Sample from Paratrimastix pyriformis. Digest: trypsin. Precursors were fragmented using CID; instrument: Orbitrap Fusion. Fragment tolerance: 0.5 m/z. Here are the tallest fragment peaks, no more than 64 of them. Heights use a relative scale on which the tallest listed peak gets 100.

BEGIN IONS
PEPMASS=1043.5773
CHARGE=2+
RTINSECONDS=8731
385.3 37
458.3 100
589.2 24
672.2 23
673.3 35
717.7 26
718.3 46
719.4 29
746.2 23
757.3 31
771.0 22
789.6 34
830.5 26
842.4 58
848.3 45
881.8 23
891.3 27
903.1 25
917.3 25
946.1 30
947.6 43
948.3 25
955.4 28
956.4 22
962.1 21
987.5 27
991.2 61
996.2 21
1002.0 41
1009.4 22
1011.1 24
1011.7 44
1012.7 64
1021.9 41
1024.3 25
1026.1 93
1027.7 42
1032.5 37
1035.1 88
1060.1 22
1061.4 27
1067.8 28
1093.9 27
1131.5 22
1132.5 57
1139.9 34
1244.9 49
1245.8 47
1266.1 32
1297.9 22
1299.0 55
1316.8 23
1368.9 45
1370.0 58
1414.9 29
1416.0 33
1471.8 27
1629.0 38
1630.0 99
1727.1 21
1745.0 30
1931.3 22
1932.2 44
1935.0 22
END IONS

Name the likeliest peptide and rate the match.
[+229.1629]-LDMEAGTLAIAVGTEPLR [99%]

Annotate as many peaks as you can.
| m/z | ion |
|---|---|
| 458.3 | b2 |
| 842.4 | y8 |
| 1244.9 | b10 |
| 1245.8 | b10 isotope |
| 718.3 | b4 |
| 1368.9 | y14 |
| 947.6 | b7 |
| 1629.0 | y16 |
| 385.3 | y3 |
| 789.6 | b5 |
| 1139.9 | y11 |
| 1414.9 | b12 |
| 955.4 | y9 |
| 1471.8 | b13 |
| 589.2 | b3 |
| 1131.5 | b9 |
| 1297.9 | y13 |
| 956.4 | y9 isotope |
| 1727.1 | y17-NH3 |

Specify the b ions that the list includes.
b2, b3, b4, b5, b7, b9, b10, b12 and b13.

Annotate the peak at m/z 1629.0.
Ion: y16. m/z: 1629.0. Corresponds to the last 16 residues (MEAGTLAIAVGTEPLR), charge 1+.

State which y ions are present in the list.
y3, y8, y9, y11, y13, y14 and y16.

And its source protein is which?
B30.2/SPRY domain-containing protein (PAPYR_9526, A0ABQ8U853), residues 168 to 185.